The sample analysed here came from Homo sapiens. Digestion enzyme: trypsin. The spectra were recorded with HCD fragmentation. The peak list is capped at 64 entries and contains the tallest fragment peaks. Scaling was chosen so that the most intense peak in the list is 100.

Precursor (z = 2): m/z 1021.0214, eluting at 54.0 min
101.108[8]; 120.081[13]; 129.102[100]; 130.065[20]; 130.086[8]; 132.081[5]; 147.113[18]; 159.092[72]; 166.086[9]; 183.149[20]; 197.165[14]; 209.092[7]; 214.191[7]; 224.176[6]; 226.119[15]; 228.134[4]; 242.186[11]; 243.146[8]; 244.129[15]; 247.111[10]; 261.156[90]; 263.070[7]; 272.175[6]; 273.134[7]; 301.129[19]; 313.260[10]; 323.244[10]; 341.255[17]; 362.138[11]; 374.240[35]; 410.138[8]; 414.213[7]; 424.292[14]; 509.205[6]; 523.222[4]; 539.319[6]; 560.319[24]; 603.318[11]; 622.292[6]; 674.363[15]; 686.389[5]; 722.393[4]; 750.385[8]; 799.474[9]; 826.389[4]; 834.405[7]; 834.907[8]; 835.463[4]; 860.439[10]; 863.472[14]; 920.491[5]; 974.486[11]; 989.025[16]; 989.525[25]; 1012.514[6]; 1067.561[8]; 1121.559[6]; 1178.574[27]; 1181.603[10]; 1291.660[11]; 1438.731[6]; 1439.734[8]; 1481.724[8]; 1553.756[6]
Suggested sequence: KIVM(ox)DFLGFNWNWINK [99%]
Modifications: oxidation on M4
Formula: C98H141N23O23S
Calculated monoisotopic mass: 2040.0291 Da
Error: -0.4 ppm
Intensity explained: 88%
From protein: Hypoxia-inducible factor 1-alpha inhibitor (HIF1AN, Q9NWT6)
Position in protein: 157-172
Organism: Homo sapiens
Ion assignments: [(101.108, "a1"), (120.081, "imm. F"), (129.102, "y1-H2O"), (130.086, "y1-NH3"), (147.113, "y1"), (159.092, "imm. W"), (214.191, "a2"), (224.176, "b2-H2O"), (228.134, "int IN"), (242.186, "b2"), (243.146, "y2-H2O"), (244.129, "y2-NH3"), (247.111, "int VM(ox)"), (261.156, "y2"), (263.070, "int M(ox)D"), (273.134, "int NW-CO"), (301.129, "int NW"), (313.260, "a3"), (323.244, "b3-H2O"), (341.255, "b3"), (362.138, "int VM(ox)D"), (374.240, "y3"), (410.138, "int M(ox)DF"), (414.213, "int NWI"), (424.292, "b4-CH4SO"), (509.205, "int VM(ox)DF"), (523.222, "int M(ox)DFL"), (539.319, "b5-CH4SO"), (560.319, "y4"), (603.318, "b5"), (674.363, "y5"), (686.389, "b6-CH4SO"), (722.393, "a6"), (750.385, "b6"), (799.474, "b7-CH4SO"), (834.405, "b13^2"), (834.907, "b13^2 isotope"), (860.439, "y6"), (863.472, "b7"), (920.491, "b8"), (974.486, "y7"), (989.025, "prec-CH4SO^2"), (989.525, "prec-CH4SO^2 isotope"), (1012.514, "prec-NH3^2"), (1067.561, "b9"), (1121.559, "y8"), (1178.574, "y9"), (1181.603, "b10"), (1291.660, "y10"), (1438.731, "y11"), (1439.734, "y11 isotope"), (1481.724, "b12"), (1553.756, "y12")]